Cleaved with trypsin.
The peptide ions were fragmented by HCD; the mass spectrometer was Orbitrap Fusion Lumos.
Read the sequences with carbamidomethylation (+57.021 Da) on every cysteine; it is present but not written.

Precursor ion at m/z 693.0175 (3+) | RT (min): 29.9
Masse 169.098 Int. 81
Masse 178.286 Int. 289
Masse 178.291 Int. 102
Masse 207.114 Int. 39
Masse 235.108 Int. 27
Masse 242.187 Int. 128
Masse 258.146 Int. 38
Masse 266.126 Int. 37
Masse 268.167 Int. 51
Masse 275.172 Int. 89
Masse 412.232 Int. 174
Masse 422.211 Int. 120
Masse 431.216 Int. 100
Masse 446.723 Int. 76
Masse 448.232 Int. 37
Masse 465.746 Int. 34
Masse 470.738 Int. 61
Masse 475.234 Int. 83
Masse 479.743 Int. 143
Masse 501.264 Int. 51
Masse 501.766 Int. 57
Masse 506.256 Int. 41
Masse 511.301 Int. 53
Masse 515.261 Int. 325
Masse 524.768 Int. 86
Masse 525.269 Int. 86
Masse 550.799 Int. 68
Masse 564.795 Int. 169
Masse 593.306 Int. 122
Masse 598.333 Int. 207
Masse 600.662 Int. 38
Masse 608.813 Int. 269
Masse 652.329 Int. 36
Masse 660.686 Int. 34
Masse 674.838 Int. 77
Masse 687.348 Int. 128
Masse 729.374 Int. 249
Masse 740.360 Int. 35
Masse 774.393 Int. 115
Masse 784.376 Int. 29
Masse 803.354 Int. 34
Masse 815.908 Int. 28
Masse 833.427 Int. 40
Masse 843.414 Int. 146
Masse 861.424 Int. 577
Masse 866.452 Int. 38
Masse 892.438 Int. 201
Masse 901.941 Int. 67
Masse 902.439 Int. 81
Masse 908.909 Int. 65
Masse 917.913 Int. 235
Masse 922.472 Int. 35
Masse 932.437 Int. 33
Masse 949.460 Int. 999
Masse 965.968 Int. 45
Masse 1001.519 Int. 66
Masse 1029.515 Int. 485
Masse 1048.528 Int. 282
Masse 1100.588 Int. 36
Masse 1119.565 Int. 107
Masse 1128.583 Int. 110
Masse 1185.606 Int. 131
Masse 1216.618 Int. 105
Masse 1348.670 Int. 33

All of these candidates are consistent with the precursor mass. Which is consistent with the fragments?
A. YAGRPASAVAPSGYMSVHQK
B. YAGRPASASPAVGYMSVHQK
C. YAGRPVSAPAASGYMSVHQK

B, peptide YAGRPASASPAVGYMSVHQK.

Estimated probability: 99%
Matched peaks:
* 169.10 = internal-PA
* 207.11 = a2
* 235.11 = b2
* 258.15 = y2-17
* 266.13 = internal-HQ
* 268.17 = internal-PAV
* 275.17 = y2
* 412.23 = y3
* 422.21 = b9-18^2+
* 431.22 = b9^2+
* 446.72 = y7^2+
* 448.23 = b4
* 470.74 = b10-18^2+
* 475.23 = y8^2+
* 479.74 = b10^2+
* 506.26 = b11-18^2+
* 511.30 = y4
* 515.26 = b11^2+
* 524.77 = y9^2+
* 525.27 = y9^2+ M+1
* 564.80 = b12^2+
* 593.31 = b13^2+
* 598.33 = y5
* 608.81 = y11^2+
* 652.33 = y12^2+
* 674.84 = b14^2+
* 687.35 = precursor-17^3+
* 729.37 = y6
* 740.36 = b15^2+
* 774.39 = b8
* 833.43 = a9
* 843.41 = b9-18
* 861.42 = b9
* 892.44 = y7
* 901.94 = b18^2+
* 902.44 = b18^2+ M+1
* 932.44 = y8-17
* 949.46 = y8
* 965.97 = b19^2+
* 1001.52 = a11
* 1029.52 = b11
* 1048.53 = y9
* 1100.59 = a12
* 1119.57 = y10
* 1128.58 = b12
* 1185.61 = b13
* 1216.62 = y11
* 1348.67 = b14